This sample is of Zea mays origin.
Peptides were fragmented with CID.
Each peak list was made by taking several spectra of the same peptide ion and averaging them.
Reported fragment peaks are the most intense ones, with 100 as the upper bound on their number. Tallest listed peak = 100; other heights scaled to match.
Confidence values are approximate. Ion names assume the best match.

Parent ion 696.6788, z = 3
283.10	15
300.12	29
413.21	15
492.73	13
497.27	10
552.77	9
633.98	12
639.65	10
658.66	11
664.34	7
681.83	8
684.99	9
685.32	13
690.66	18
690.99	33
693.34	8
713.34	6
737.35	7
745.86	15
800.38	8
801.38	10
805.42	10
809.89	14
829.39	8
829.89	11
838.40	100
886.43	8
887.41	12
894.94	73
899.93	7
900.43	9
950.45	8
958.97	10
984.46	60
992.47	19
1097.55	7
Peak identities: {"y(5)": 497.27, "y(7) +TD": 713.34, "y(8) +S": 800.38, "y(9) +S": 887.41, "y(10) +P": 984.46, "y(10)^2+": 492.73, "y(11) +L": 1097.55, "y(13)^2+ +QH": 681.83, "y(14)^2+ +Q": 745.86, "y(15)^2+ +Q": 809.89, "y(16)^2+ +G": 838.40, "y(17)^2+ +L": 894.94, "y(18)^2+ +Q": 958.97, "y(18)^3+": 639.65, "y(19)^3+ +G": 658.66, "b(3) +NGQ": 300.12, "b(4) +L": 413.21, "b(10)^2+": 552.77, "y(14)-17^2+": 737.35, "y(15)-17^2+": 801.38, "y(16)-18^2+": 829.39, "y(16)-17^2+": 829.89, "y(17)-17^2+": 886.43, "y(18)-17^2+": 950.45, "b(3)-17": 283.10, "p-18^3+": 690.66, "p-17^3+": 690.99}
Likeliest peptide: NGQLGQQQHLPSSTDGHGVK (very strong, 99%)
Mods: none
Theoretical neutral mass: 2087.0144 Da
Matched intensity: 85%
Bonds covered: 13 of 19